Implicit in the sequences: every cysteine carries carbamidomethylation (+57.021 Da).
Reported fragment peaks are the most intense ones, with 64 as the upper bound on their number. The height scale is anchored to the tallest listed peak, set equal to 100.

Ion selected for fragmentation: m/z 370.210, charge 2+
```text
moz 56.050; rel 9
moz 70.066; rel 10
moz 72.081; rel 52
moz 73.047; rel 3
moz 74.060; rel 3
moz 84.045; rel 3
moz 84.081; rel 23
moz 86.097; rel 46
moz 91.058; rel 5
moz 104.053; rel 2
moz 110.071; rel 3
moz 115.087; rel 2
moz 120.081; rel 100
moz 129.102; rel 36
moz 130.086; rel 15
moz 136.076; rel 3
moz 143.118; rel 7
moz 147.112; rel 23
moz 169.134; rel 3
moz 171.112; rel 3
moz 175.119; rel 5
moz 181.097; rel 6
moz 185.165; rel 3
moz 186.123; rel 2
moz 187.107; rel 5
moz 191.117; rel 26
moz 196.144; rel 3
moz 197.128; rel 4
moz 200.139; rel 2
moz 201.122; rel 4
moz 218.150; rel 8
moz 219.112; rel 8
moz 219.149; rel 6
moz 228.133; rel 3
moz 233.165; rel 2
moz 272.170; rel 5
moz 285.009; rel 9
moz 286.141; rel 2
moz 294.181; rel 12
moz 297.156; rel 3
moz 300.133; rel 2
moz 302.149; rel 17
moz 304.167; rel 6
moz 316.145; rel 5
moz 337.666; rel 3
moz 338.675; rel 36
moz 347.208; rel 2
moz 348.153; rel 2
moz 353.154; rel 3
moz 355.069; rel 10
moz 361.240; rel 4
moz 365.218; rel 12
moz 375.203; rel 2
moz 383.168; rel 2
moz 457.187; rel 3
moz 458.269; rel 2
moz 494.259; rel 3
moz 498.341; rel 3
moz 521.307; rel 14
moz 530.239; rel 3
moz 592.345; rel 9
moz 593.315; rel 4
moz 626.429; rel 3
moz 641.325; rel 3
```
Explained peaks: 72.08 -> imm(V) | 84.08 -> imm(K-NH3) | 120.08 -> imm(F) | 129.10 -> y1-H2O | 130.09 -> y1-NH3 | 147.11 -> y1 | 191.12 -> a2 | 200.14 -> y2-H2O | 201.12 -> y2-NH3 | 218.15 -> y2 | 219.11 -> b2 | 228.13 -> int(AGV) | 304.17 -> int(GVF) | 347.21 -> y3-H2O | 365.22 -> y3 | 375.20 -> b4 | 521.31 -> y5 | 592.35 -> y6
Peptide: FAGVFAK 0.95
PTMs: none
Theoretical neutral mass: 738.4065 Da
Cleavages seen: 5 of 6
Measured neutral mass: 738.405 Da

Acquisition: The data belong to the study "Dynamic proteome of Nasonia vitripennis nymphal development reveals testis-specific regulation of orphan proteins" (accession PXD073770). The sample under study is from Nasonia vitripennis. The protease here was trypsin. MS/MS acquired on Q Exactive HF.